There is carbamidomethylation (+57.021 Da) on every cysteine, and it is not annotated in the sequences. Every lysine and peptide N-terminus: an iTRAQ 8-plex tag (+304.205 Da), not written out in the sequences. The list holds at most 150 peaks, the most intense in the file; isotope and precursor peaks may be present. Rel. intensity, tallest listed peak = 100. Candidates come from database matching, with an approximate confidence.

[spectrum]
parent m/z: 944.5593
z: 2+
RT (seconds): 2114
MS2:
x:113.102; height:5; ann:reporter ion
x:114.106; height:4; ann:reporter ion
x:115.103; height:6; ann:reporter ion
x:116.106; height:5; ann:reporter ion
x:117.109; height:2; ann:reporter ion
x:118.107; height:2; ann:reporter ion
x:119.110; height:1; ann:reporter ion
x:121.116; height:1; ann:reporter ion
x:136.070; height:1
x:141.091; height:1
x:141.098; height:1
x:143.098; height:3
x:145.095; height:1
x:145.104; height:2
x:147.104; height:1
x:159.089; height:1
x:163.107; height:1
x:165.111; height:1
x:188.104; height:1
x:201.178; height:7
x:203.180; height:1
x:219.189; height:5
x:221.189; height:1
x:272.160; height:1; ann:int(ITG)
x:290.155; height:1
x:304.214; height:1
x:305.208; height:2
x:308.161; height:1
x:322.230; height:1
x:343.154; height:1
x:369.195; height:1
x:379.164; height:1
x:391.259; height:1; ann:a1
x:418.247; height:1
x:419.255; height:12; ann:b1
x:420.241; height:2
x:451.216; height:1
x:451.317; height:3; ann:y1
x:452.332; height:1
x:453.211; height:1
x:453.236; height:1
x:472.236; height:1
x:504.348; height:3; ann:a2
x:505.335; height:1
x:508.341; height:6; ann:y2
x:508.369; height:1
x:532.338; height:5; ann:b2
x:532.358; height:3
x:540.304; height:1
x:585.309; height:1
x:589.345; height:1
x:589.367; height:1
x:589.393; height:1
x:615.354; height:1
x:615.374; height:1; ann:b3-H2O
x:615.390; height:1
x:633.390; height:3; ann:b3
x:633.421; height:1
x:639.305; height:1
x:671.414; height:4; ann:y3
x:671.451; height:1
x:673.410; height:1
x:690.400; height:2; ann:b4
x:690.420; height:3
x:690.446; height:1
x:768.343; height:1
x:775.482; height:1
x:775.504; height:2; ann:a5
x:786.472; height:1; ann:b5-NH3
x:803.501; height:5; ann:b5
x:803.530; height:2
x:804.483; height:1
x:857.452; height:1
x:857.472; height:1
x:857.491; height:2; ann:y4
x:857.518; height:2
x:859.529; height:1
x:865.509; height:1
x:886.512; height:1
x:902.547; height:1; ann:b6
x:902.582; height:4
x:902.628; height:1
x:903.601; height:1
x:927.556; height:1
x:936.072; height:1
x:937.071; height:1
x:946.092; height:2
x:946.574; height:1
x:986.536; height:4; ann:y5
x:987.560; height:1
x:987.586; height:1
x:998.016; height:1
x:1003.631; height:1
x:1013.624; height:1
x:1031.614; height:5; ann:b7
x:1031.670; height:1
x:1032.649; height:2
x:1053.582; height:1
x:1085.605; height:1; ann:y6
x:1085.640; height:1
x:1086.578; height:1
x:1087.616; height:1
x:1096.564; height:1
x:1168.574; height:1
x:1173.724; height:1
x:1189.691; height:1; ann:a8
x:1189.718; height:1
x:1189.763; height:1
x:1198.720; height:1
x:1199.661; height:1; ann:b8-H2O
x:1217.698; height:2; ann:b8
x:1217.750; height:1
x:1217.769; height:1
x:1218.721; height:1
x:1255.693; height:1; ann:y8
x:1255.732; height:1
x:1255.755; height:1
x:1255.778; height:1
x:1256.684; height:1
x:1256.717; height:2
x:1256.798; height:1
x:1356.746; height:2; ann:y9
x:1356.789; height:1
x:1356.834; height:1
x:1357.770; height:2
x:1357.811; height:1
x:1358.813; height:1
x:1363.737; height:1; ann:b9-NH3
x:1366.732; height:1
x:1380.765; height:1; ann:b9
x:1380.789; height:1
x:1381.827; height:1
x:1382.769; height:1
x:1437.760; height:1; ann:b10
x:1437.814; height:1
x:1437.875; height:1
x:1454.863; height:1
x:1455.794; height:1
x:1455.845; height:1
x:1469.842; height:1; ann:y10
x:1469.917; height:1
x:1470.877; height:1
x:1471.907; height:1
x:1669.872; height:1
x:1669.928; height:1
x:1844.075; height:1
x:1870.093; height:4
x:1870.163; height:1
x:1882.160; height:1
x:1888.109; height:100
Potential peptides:
1. NITGLVEWYGK 0.99
PTMs: only the fixed ones; Chemical formula: C74[13C]14H138N20[15N]2O23; Calculated mass: 1887.0716 Da; Precursor error: +17.2 ppm; Cleavages seen: 10 of 10; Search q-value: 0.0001; Neutral mass: 1887.104 Da; Order taken from the database: none

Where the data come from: Sample species: Arachis hypogaea. Sample details: run type: fraction series; material: shell; extract: high-pH reversed-phase peptide fraction; itraq channels: mixed treatment conditions. Digested with trypsin. Instrument of acquisition: TripleTOF 5600.